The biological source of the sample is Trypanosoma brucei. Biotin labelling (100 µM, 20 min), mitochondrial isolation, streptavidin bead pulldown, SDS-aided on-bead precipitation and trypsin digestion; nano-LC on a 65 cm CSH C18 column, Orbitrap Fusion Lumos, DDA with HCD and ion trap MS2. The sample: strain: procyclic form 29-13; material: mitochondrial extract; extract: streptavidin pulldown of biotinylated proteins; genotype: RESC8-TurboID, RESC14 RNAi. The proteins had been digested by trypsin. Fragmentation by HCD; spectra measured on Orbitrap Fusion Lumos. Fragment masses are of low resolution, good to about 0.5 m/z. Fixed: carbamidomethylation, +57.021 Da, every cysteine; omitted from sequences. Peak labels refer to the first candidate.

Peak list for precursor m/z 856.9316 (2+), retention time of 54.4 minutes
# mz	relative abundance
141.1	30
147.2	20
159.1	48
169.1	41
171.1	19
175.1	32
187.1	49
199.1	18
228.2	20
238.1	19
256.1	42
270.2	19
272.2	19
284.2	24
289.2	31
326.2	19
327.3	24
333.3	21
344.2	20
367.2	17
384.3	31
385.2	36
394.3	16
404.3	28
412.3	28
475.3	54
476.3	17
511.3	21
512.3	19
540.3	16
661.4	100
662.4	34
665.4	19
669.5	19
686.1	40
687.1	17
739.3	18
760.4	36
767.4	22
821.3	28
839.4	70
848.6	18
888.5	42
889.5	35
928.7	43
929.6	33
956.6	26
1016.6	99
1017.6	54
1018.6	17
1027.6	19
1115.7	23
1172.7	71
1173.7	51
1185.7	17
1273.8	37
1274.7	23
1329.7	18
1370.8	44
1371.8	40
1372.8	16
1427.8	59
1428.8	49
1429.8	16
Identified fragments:
175.1 y(1) +R
289.2 y(2) +N
475.3 y(3) +W
661.4 y(4) +W
760.4 y(5) +V
888.5 y(6) +Q
1016.6 y(7) +Q
1115.7 y(8) +V
1172.7 y(9) +G
1273.8 y(10) +T
1370.8 y(11) +P
686.1 y(11)^2+
1427.8 y(12) +G
187.1 b(2) +DA
272.2 y(2)-17
169.1 b(2)-18
412.3 a(5)
669.5 a(8)
476.3 y(3) M+1
662.4 y(4) M+1
1017.6 y(7) M+1
1173.7 y(9) M+1
1274.7 y(10) M+1
1371.8 y(11) M+1
1428.8 y(12) M+1
Candidate peptides:
1) DAVGPTGVQQVWWNR	99%
Mods: none
Formula: C77H113N23O22
Mass error: +3.3 ppm
Matched intensity: 53%
Protein match: Terminal uridylyltransferase 1 (KRET1, Q8WQX5)
Neutral mass: 1711.849 Da
Order not fixed by the main ion series: D1-A2